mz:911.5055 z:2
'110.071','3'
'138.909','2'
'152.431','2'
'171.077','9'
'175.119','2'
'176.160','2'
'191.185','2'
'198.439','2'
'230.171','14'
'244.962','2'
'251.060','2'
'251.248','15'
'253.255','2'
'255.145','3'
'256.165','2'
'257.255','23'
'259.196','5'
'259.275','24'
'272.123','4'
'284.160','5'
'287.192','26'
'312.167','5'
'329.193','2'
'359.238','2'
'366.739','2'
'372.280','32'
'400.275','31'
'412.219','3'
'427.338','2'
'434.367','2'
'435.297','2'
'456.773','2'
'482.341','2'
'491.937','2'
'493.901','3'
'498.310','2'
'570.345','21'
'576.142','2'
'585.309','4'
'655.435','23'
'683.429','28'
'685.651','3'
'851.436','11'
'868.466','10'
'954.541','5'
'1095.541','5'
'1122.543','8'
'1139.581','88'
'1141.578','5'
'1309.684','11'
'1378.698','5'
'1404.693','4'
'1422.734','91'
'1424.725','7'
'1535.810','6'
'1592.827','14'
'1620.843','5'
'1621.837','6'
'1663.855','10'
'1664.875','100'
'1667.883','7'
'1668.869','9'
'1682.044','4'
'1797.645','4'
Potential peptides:
- (tmt)-GLP(ox)GIP(ox)GTP(ox)GIGAQGPR (0.75)
Assigned peaks: {"171.077": "internal P(ox)G", "175.119": "y1", "230.171": "whole tag", "255.145": "y2-NH3", "259.196": "a1", "272.123": "internal P(ox)GT", "284.160": "internal LP(ox)G", "287.192": "b1", "312.167": "y3-NH3", "329.193": "y3", "372.280": "a2", "400.275": "b2", "412.219": "internal P(ox)GIGA", "570.345": "b4", "585.309": "y6", "655.435": "a5", "683.429": "b5", "851.436": "y9-NH3", "868.466": "y9", "954.541": "b8", "1122.543": "y12-NH3", "1139.581": "y12", "1309.684": "y14", "1422.734": "y15", "1535.810": "y16"}

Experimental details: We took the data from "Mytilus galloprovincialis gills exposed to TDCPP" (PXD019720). Material from Mytilus galloprovincialis was analysed. Protease for the digest: trypsin. MS instrument: LTQ Orbitrap Elite.